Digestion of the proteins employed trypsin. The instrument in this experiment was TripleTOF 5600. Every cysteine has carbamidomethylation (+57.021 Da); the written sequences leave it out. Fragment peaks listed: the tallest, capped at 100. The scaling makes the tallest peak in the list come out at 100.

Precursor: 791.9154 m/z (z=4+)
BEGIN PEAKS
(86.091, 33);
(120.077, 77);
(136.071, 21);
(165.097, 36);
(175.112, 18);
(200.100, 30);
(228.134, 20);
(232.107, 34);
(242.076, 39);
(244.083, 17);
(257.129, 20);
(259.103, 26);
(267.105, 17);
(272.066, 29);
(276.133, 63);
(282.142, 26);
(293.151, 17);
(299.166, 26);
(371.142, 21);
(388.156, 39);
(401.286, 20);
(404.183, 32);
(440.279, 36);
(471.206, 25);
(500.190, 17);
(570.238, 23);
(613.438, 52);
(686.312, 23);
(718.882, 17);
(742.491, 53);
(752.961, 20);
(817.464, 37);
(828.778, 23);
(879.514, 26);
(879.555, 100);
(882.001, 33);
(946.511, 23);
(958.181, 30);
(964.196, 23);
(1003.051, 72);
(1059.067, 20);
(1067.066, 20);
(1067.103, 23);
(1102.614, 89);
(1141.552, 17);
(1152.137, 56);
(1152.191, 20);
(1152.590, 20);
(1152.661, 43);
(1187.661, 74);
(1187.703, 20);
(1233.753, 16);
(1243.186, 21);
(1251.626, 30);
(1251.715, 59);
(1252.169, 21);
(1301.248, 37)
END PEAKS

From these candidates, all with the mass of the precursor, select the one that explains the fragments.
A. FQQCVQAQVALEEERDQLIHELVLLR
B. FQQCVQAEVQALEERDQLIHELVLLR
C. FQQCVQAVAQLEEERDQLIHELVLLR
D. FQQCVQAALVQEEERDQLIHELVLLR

Best fit: C
Count of matched b and y ions: 14 for A, 12 for B, 16 for C and 13 for D.

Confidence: 0.99
Ion assignments: internal VQ = 228.134 | b2-NH3 = 259.103 | b2 = 276.133 | y3 = 401.286 | y7++ = 440.279 | y5 = 613.438 | y6 = 742.491 | y12++ = 752.961 | y13++ = 817.464 | y7 = 879.555 | y14++ = 882.001 | y15++ = 946.511 | y16++ = 1003.051 | y17++ = 1067.103 | y18++ = 1102.614 | y19++ = 1152.137 | y20++ = 1187.661 | y10 = 1233.753 | y21-NH3++ = 1243.186